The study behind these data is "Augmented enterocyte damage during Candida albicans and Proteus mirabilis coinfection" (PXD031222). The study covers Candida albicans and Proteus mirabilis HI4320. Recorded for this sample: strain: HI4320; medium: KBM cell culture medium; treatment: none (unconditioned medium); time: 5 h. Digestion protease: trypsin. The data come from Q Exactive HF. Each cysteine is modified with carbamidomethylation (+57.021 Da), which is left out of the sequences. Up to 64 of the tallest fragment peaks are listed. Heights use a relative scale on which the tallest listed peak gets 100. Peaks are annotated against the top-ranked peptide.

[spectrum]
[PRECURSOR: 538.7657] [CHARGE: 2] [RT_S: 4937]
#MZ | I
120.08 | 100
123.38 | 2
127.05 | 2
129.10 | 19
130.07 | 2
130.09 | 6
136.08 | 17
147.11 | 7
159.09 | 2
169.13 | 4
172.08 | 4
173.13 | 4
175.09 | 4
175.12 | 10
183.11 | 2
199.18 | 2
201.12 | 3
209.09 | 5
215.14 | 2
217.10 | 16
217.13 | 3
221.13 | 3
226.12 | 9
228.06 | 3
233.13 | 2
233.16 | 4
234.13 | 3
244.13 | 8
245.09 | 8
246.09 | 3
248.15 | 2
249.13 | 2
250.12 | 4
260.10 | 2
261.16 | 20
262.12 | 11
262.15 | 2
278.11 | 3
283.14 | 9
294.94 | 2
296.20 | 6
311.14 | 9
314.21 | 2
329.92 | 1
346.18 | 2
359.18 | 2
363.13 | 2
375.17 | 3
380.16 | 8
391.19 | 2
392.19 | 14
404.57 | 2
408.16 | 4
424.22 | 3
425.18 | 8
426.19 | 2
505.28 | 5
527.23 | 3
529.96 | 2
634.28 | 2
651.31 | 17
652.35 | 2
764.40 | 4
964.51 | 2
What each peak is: F immonium at 120.08 | y1-H2O at 129.10 | y1-NH3 at 130.09 | Y immonium at 136.08 | y1 at 147.11 | a2 at 234.13 | y2-NH3 at 244.13 | b2-NH3 at 245.09 | internal MN at 246.09 | internal NY-CO at 250.12 | y2 at 261.16 | b2 at 262.12 | internal NY at 278.11 | internal YF-CO at 283.14 | internal YF at 311.14 | internal IMN at 359.18 | y3-NH3 at 375.17 | y3 at 392.19 | b3-NH3 at 408.16 | internal YFI at 424.22 | b3 at 425.18 | y4 at 505.28 | y5 at 652.35
Proposed sequence: FNYFIMNK (confident)
Chemical formula: C52H73N11O12S | Calculated monoisotopic mass: 1075.5161 Da | Explained intensity: 63% | Backbone bonds with an ion: 6 of 7 | Residues whose order the peaks leave open: F1-N2